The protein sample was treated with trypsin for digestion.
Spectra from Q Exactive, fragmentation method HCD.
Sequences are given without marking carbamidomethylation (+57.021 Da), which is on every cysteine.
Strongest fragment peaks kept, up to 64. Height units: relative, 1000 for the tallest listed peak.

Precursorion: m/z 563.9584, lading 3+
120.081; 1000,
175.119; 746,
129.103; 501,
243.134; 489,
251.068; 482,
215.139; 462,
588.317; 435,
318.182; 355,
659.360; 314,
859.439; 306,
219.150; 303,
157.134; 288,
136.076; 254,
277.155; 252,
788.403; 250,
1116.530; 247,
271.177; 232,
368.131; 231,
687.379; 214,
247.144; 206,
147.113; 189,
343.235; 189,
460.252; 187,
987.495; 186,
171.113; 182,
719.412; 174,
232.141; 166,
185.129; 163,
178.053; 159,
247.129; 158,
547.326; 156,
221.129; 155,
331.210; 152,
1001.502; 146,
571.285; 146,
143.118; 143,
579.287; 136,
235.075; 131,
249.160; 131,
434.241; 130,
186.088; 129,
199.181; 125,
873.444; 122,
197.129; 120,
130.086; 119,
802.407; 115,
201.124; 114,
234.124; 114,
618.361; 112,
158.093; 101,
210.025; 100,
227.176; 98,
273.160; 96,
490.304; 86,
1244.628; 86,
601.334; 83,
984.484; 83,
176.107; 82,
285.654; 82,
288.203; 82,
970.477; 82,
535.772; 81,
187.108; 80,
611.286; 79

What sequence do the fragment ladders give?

The 3+ precursor at m/z 563.9584 corresponds to a neutral mass of 1688.853 Da.

Series: y; read from: C-terminus; start: water plus a proton (19.018):
y1 175.119: +156.101 = R
y2 232.141: +57.022 = G
y3 331.210: +99.069 = V
y4 460.252: +129.042 = E
y5 588.317: +128.065 = Q
y6 687.379: +99.062 = V
y7 802.407: +115.028 = D
y8 873.444: +71.037 = A
y9 1001.502: +128.058 = Q
y10 1116.530: +115.028 = D
y11 1244.628: +128.098 = K
Gap between the last y ion and the whole peptide (MH+): 445.23 = a stretch of undetermined residues

The steps fix [gap 445.23]KDQADVQEVGR, where a mass stands for residues that they leave open.

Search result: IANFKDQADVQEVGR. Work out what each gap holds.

IANF weighs 445.233, for the gap of 445.23.
The whole peptide comes to 1688.848 Da, against 1688.853 measured.

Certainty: 99%
Labelled peaks: imm. F 120.08; a2 157.13; y1-NH3 158.09; y1 175.12; b2 185.13; y2 232.14; a3 271.18; y5-H2O++ 285.65; y3 331.21; y4 460.25; y5-NH3 571.29; y5 588.32; y6 687.38; y7 802.41; y8 873.44; y9-NH3 984.48; y9 1001.50; y10 1116.53; y11 1244.63